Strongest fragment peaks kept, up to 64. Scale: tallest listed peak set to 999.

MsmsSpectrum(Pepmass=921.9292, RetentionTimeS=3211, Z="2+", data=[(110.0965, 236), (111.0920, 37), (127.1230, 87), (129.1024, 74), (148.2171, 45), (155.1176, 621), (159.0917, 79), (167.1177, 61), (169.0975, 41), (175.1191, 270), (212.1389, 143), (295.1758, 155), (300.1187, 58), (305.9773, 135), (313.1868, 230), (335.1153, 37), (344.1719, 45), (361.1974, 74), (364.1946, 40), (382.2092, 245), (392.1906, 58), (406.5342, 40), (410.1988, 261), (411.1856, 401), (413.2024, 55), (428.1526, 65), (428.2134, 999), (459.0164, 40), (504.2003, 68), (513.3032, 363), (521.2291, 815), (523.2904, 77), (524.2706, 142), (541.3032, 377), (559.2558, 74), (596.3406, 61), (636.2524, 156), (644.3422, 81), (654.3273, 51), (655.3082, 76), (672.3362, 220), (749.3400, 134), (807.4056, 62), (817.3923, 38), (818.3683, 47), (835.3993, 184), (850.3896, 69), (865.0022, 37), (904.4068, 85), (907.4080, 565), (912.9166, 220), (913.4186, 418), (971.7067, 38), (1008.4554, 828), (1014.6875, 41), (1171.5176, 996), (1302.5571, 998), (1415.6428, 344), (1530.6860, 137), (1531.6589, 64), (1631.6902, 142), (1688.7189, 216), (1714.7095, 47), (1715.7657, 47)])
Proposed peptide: [Delta:H(2)C(2)]-KGTDIMYTGTLDC[Carbamidomethyl]WR
Confidence: 0.90
Other contenders: none
Mods: an acetaldehyde adduct on the N-terminus and carbamidomethylation on C13; Cleavages seen: 14 of 14; Organism: Homo sapiens; Observed mass: 1841.844 Da
Peak labels: 127.12 = a1; 155.12 = b1; 159.09 = W immonium; 175.12 = y1; 212.14 = b2; 295.18 = b3-H2O; 313.19 = b3; 344.17 = y2-NH3; 361.20 = y2; 410.20 = b4-H2O; 411.19 = b4-NH3; 428.21 = b4; 504.20 = y3-NH3; 513.30 = a5; 521.23 = y3; 523.29 = b5-H2O; 524.27 = b5-NH3; 541.30 = b5; 636.25 = y4; 644.34 = a6; 654.33 = b6-H2O; 655.31 = b6-NH3; 672.34 = b6; 749.34 = y5; 807.41 = a7; 817.39 = b7-H2O; 818.37 = b7-NH3; 835.40 = b7; 850.39 = y6; 907.41 = y7; 912.92 = p-H2O²⁺; 913.42 = p-NH3²⁺; 1008.46 = y8; 1171.52 = y9; 1302.56 = y10; 1415.64 = y11

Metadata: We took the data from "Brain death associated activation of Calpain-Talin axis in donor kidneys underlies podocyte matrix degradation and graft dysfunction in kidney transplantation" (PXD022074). Species sampled: Homo sapiens. Recorded for this sample: run type: fraction series; material: kidney cortex biopsy, pooled; fraction: gel slice 17. Digested with trypsin. These spectra were measured on Q Exactive HF.